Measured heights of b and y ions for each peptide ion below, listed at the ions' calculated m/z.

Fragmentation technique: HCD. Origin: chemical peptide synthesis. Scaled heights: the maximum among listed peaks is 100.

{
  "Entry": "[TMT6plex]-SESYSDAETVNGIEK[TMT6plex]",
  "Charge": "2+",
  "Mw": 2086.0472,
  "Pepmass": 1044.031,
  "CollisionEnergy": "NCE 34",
  "ms2": [[317.202,25,"b1"],[376.276,91,"y1"],[446.245,50,"b2"],[505.318,62,"y2"],[533.277,36,"b3"],[618.402,13,"y3"],[675.424,42,"y4"],[696.340,28,"b4"],[783.372,18,"b5"],[789.467,53,"y5"],[888.535,20,"y6"],[898.399,100,"b6"],[969.436,19,"b7"],[989.583,30,"y7"],[1098.479,35,"b8"],[1118.625,11,"y8"],[1189.663,45,"y9"],[1199.526,24,"b9"],[1298.595,15,"b10"],[1304.690,8,"y10"],[1391.722,13,"y11"],[1412.638,10,"b11"],[1469.659,9,"b12"],[1554.785,7,"y12"],[1582.743,6,"b13"],[1641.817,6,"y13"],[1711.786,5,"b14"],[1770.859,1,"y14"]]
}

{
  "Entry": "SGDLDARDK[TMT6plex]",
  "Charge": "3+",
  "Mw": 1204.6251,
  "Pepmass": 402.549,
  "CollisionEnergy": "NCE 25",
  "ms2": [[145.061,21,"b2"],[260.088,16,"b3"],[324.206,1,"y3^2+"],[359.724,60,"y4^2+"],[376.276,9,"y1"],[417.238,38,"y5^2+"],[473.780,50,"y6^2+"],[491.303,3,"y2"],[531.293,100,"y7^2+"],[559.804,87,"y8^2+"]]
}

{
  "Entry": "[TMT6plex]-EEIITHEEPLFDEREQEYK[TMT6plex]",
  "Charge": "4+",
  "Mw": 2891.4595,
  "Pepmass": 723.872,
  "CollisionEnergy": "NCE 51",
  "ms2": [[359.213,30,"b1"],[376.276,12,"y1"],[476.769,2,"b6^2+"],[488.255,100,"b2"],[539.339,7,"y2"],[541.290,2,"b7^2+"],[601.339,52,"b3"],[605.811,4,"b8^2+"],[668.382,3,"y3"],[714.424,20,"b4"],[796.440,1,"y4"],[815.471,10,"b5"],[925.483,1,"y5"]]
}